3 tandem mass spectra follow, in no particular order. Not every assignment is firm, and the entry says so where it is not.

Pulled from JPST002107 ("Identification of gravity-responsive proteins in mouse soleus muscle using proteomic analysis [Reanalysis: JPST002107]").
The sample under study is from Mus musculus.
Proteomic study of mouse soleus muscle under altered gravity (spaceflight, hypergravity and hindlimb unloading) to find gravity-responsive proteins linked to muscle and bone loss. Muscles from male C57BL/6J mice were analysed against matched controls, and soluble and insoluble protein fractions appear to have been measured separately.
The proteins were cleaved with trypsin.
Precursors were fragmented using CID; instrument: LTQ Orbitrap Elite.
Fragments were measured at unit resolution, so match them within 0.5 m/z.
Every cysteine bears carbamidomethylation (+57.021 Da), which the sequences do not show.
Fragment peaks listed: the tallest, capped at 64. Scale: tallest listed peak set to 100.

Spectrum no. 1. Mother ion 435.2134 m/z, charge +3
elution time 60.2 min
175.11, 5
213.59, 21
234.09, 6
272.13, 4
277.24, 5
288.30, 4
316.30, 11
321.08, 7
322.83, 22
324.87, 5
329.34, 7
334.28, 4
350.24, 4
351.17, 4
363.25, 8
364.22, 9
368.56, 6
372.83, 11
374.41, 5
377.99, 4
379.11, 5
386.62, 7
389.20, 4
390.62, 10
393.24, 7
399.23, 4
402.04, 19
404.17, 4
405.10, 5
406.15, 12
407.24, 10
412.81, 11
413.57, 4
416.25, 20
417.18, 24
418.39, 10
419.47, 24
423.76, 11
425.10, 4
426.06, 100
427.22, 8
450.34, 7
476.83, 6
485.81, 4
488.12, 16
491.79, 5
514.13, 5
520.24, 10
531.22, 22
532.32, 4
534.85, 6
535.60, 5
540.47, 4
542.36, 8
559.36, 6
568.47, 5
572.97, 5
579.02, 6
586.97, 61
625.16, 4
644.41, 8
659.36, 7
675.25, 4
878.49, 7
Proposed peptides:
1. MGYHFELPGPR (confidence 99%)
Peak identities: y1 (175.11), y4^2 (213.59), y2 (272.13), y3 (329.34), y9^3 (372.83), y4 (426.06), y4 13C (427.22), y8^2 (476.83), b8^2 (488.12), y10^2 (586.97), b7 (878.49)

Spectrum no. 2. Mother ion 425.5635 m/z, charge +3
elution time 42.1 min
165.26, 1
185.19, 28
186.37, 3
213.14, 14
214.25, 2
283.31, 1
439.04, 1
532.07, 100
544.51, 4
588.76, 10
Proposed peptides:
1. VLGYVDPVEAGR (confidence 90%)
Peak identities: a2 (185.19), b2 (213.14), y10^2 (532.07), y11^2 (588.76)

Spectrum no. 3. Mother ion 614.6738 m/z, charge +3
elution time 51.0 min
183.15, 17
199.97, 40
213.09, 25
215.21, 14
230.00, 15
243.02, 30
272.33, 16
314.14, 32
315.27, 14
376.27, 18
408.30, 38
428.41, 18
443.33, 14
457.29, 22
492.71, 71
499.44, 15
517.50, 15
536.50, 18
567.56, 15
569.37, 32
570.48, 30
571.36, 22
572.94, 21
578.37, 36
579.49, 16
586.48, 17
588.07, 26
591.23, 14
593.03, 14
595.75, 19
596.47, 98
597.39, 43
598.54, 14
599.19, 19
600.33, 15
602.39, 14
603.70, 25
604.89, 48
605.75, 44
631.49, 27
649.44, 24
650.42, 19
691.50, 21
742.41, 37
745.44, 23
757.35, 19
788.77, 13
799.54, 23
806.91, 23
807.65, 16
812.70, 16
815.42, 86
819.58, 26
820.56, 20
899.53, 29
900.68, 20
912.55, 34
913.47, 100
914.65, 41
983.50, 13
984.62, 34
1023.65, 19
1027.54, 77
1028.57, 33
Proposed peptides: no reliable match